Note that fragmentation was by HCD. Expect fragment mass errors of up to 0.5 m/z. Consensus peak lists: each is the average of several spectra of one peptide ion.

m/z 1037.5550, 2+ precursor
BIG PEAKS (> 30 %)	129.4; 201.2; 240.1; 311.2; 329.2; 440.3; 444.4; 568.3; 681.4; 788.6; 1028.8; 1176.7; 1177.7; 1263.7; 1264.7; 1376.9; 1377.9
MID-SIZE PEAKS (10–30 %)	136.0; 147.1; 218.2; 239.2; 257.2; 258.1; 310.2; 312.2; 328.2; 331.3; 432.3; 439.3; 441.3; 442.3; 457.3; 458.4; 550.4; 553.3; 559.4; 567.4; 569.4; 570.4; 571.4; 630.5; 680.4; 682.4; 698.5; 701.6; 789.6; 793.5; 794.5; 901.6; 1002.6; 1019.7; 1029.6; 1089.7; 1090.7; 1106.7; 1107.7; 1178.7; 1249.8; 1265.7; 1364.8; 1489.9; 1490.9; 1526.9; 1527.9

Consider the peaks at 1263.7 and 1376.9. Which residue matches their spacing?
A difference of 113.2 is observed; it matches leucine or isoleucine (L/I), residue mass 113.1.

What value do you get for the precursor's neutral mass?
Computed: 2073.095 Da. Method: (m/z − 1.00728) × 2.

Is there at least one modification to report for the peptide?
No, none.

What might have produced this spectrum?
QQAEQLLSSSTLSAADLLAK
ID confidence: very high, 99%

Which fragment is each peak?
147.1 is y1, 201.2 is y2-NH3, 218.2 is y2, 239.2 is b2-H2O, 240.1 is b2-NH3, 257.2 is b2, 310.2 is b3-H2O, 311.2 is b3-NH3, 328.2 is b3, 331.3 is y3, 439.3 is b4-H2O, 440.3 is b4-NH3, 441.3 is b4-NH3 13C, 444.4 is y4, 457.3 is b4, 559.4 is y5, 567.4 is b5-H2O, 568.3 is b5-NH3, 569.4 is b5-NH3 13C, 630.5 is y6, 680.4 is b6-H2O, 681.4 is b6-NH3, 682.4 is b6-NH3 13C, 698.5 is b6, 701.6 is y7, 788.6 is y8, 789.6 is y8 13C, 793.5 is b7-H2O, 794.5 is b7-NH3, 901.6 is y9, 1002.6 is y10, 1028.8 is p-H2O++, 1089.7 is y11, 1090.7 is y11 13C, 1176.7 is y12, 1177.7 is y12 13C, 1263.7 is y13, 1264.7 is y13 13C, 1376.9 is y14, 1377.9 is y14 13C, 1489.9 is y15, 1490.9 is y15 13C

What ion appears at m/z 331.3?
mz=331.3; ion=y3; description=the last 3 residues (LAK), charge 1+

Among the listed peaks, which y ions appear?
y1, y2, y3, y4, y5, y6, y7, y8, y9, y10, y11, y12, y13, y14 and y15.

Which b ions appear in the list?
b2, b3, b4 and b6.